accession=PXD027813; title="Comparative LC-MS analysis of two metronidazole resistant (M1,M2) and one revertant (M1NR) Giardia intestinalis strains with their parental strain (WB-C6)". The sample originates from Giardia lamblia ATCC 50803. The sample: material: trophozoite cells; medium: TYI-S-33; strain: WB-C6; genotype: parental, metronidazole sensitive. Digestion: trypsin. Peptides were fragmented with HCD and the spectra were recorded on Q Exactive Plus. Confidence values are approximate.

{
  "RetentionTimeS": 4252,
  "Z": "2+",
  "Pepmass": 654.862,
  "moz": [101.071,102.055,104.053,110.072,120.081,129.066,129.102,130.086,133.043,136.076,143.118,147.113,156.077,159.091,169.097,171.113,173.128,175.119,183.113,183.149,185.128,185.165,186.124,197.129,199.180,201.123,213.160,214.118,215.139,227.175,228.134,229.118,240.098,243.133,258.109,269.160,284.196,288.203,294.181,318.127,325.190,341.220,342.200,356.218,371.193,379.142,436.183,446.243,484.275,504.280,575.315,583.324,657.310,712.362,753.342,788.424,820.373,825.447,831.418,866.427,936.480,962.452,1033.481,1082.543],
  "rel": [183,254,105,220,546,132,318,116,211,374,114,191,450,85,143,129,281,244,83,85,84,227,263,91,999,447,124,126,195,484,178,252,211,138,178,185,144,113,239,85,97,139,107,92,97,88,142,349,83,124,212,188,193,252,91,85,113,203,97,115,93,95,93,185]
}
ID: LIEQIETNVLH
Reliability: 0.99
PTMs: none | Formula: C58H97N15O19 | Backbone bonds with an ion: 7 of 10 | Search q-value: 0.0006 | From protein: Qa-SNARE 3 (GL50803_0096994, E2RTW9) | Order taken from the database: T7-V9
Explained peaks: 101.071 (imm Q), 102.055 (imm E), 110.072 (imm H), 156.077 (y1), 199.180 (a2), 227.175 (b2), 269.160 (y2), 356.218 (b3), 371.193 (internal-IEQ), 484.275 (b4), 583.324 (y5), 712.362 (y6), 825.447 (y7), 936.480 (y8-NH3), 1082.543 (y9)